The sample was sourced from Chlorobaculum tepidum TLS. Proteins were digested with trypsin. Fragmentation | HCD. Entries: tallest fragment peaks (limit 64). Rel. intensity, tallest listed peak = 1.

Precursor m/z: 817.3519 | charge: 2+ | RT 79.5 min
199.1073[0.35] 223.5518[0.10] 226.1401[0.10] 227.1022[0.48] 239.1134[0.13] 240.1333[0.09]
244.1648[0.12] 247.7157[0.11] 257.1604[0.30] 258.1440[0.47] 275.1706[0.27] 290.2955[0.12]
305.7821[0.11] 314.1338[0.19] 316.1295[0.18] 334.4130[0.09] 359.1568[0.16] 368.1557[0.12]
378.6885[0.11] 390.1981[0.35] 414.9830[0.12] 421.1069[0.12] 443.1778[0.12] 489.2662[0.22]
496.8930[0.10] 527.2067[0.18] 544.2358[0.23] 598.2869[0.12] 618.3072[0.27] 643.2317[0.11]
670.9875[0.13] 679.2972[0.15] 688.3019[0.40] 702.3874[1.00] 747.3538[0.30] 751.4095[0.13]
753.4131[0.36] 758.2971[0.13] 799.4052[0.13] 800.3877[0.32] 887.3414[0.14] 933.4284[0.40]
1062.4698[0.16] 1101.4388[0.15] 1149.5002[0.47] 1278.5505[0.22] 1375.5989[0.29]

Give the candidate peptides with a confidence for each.
GSNPESEWEEVDQK
Probability correct: 99%
Next best: none

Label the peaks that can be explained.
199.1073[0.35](?) 223.5518[0.10](?) 226.1401[0.10](?) 227.1022[0.48](?) 239.1134[0.13](?) 240.1333[0.09](?)
244.1648[0.12](?) 247.7157[0.11](?) 257.1604[0.30](y2-H2O) 258.1440[0.47](y2-NH3) 275.1706[0.27](y2) 290.2955[0.12](?)
305.7821[0.11](?) 314.1338[0.19](int(PES)) 316.1295[0.18](?) 334.4130[0.09](?) 359.1568[0.16](?) 368.1557[0.12](?)
378.6885[0.11](?) 390.1981[0.35](y3) 414.9830[0.12](?) 421.1069[0.12](?) 443.1778[0.12](int(PESE)) 489.2662[0.22](y4)
496.8930[0.10](?) 527.2067[0.18](?) 544.2358[0.23](int(WEEV)) 598.2869[0.12](?) 618.3072[0.27](y5) 643.2317[0.11](?)
670.9875[0.13](?) 679.2972[0.15](y11-H2O++) 688.3019[0.40](y11++) 702.3874[1.00](?) 747.3538[0.30](y6) 751.4095[0.13](?)
753.4131[0.36](?) 758.2971[0.13](int(PESEWE)) 799.4052[0.13](?) 800.3877[0.32](?) 887.3414[0.14](b8) 933.4284[0.40](y7)
1062.4698[0.16](y8) 1101.4388[0.15](?) 1149.5002[0.47](y9) 1278.5505[0.22](y10) 1375.5989[0.29](y11)